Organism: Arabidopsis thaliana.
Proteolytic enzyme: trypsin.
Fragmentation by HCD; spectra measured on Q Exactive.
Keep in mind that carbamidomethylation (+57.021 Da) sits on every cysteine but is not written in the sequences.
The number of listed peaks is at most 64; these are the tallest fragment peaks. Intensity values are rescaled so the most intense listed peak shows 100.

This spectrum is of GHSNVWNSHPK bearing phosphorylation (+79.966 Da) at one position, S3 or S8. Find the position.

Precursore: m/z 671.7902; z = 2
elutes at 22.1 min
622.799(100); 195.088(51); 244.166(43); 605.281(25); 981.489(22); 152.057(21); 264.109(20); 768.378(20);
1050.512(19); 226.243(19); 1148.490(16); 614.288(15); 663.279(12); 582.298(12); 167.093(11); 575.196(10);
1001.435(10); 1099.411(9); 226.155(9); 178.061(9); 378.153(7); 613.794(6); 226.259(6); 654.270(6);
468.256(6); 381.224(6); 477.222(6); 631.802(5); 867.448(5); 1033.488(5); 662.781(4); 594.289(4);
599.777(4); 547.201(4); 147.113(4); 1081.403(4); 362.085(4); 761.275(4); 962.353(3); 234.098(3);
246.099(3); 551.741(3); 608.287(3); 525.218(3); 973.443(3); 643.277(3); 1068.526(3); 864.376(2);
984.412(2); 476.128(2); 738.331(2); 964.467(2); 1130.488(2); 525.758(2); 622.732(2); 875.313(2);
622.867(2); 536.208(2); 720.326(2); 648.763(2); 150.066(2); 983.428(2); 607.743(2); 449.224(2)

ion(s): y5 at 582.298, y6 at 768.378 and y8 at 981.489 | fits: S3 | does not fit: S8. The peptide is GHS[Phospho]NVWNSHPK, with the modification on S3.

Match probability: 99%
Explained peaks: 147.113: y1 | 167.093: a2 | 195.088: b2 | 226.155: y2-H2O | 244.166: y2 | 264.109: b3-H3PO4 | 362.085: b3 | 378.153: b4-H3PO4 | 381.224: y3 | 468.256: y4 | 476.128: b4 | 477.222: b5-H3PO4 | 525.218: internal-WNSH | 525.758: y9-H3PO4^2+ | 547.201: a5 | 575.196: b5 | 582.298: y5 | 594.289: y10-H3PO4^2+ | 622.799: precursor-H3PO4^2+ | 643.277: y10^2+ | 662.781: precursor-H2O^2+ | 663.279: precursor-NH3^2+ | 761.275: b6 | 768.378: y6 | 864.376: b8-H3PO4 | 867.448: y7 | 875.313: b7 | 962.353: b8 | 964.467: y8-NH3 | 981.489: y8 | 1001.435: b9-H3PO4 | 1050.512: y9-H3PO4 | 1081.403: b9-H2O | 1099.411: b9 | 1130.488: y9-H2O | 1148.490: y9